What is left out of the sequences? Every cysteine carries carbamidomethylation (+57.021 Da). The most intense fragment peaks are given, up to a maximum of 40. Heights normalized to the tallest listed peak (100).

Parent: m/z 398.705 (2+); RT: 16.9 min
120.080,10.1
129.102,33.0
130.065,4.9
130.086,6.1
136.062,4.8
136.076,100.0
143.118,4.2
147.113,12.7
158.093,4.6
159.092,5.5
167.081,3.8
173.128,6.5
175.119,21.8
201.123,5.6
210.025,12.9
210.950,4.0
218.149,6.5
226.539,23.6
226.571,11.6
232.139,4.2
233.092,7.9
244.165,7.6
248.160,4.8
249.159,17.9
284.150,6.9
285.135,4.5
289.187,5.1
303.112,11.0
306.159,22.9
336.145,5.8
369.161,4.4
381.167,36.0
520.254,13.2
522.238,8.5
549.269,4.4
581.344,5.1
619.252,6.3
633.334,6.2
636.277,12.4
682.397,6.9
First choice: YICAAAK [85%]
Modifications: only the fixed ones
Elemental formula: C35H57N9O10S
Calculated mass: 795.3949 Da
Explained intensity: 45%
Backbone bonds with an ion: 5 of 6
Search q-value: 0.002
Observed mass: 795.395 Da
Cleavage: one end was not made by the enzyme
Order taken from the database: C3-A4
Annotated peaks: 136.076 [imm. Y], 129.102 [y(1)-H2O], 249.159 [a(2)], 520.254 [y(5)], 147.113 [y(1)], 303.112 [internal-CAA], 218.149 [y(2)], 633.334 [y(6)], 130.086 [y(1)-NH3], 201.123 [y(2)-NH3], 289.187 [y(3)]

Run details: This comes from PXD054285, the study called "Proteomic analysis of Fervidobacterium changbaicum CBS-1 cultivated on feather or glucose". Sample source (organism): Fervidobacterium changbaicum. Sample conditions: strain: CBS-1; genome: CP026721. Cleavage enzyme: trypsin. The peptides were measured on Orbitrap Exploris 480.